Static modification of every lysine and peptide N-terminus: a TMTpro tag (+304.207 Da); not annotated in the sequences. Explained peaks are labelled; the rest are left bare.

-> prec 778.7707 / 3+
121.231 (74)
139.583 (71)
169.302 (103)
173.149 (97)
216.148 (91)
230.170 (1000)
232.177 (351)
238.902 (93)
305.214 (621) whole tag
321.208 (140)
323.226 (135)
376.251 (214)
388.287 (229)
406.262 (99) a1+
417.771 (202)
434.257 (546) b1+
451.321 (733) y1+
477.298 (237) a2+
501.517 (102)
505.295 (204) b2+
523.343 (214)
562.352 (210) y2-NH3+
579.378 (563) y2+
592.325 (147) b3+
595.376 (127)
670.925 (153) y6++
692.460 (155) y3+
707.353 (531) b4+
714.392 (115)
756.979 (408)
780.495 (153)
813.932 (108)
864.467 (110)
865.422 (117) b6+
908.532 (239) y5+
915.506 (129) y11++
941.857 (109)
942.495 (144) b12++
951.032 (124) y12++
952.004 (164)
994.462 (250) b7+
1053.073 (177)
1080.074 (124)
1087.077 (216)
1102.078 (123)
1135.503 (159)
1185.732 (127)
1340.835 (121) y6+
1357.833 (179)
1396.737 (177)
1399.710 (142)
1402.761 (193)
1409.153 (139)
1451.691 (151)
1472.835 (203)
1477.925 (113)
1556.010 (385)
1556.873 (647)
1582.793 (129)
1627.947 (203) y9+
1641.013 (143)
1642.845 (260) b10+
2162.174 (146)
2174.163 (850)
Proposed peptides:
1) EASDGTEKESIQK (99%)
Calculated mass: 2333.2896 Da | Explained intensity: 39% | Backbone bonds with an ion: 10 of 12 | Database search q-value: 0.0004 | Protein match: PTPRF interacting protein, binding protein 1 (liprin beta 1) (Ppfibp1, F6S1C4) | Species: Mus musculus | Precursor neutral mass: 2333.290 Da | Residues whose order the peaks leave open: G5-T6, E9-S10

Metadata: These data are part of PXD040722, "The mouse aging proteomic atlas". The sample analysed here came from Mus musculus. Recorded for this sample: strain: C57BL/6J; genotype: wild type; mixed in run: ages 6, 15, 24 and 30 months. Protein digestion was performed with trypsin. Spectrometer: Orbitrap Fusion Lumos.